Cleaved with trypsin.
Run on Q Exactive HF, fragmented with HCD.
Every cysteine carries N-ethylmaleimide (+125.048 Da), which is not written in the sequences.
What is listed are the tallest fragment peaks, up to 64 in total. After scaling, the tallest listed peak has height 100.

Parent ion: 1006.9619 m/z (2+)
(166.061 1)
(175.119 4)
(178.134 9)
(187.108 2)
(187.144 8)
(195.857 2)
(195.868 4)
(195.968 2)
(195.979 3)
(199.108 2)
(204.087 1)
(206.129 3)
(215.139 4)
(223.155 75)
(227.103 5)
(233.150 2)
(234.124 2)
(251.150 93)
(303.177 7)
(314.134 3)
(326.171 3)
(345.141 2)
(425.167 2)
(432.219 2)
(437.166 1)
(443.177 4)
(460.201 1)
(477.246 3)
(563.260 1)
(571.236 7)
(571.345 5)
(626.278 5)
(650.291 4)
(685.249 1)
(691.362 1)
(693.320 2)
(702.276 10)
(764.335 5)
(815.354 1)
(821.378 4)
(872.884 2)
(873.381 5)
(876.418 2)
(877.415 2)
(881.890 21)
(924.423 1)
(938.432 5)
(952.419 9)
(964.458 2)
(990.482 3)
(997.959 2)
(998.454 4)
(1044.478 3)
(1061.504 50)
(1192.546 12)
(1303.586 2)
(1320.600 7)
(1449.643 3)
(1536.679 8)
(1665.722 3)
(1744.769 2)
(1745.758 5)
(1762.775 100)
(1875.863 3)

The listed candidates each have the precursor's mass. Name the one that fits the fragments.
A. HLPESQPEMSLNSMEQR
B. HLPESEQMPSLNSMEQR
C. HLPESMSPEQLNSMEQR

B
Ion matches (b and y): 17 for A, 23 for B and 16 for C.

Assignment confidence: confident, 99%
Assigned peaks:
mz,ion
175.119,y1+
199.108,PE-CO internal
223.155,a2+
227.103,PE internal
251.150,b2+
303.177,y2+
314.134,PES internal
345.141,SEQ internal
432.219,y3+
443.177,PESE internal
477.246,b4+
563.260,y4+
571.236,PESEQ internal
650.291,y5+
693.320,b6+
702.276,PESEQM internal
764.335,y6+
821.378,b7+
872.884,y15-H2O++
873.381,y15-NH3++
877.415,y7+
881.890,y15++
924.423,a8+
938.432,y16++
952.419,b8+
964.458,y8+
997.959,parent-H2O++
998.454,parent-NH3++
1044.478,y9-NH3+
1061.504,y9+
1192.546,y10+
1303.586,y11-NH3+
1320.600,y11+
1449.643,y12+
1536.679,y13+
1665.722,y14+
1744.769,y15-H2O+
1745.758,y15-NH3+
1762.775,y15+
1875.863,y16+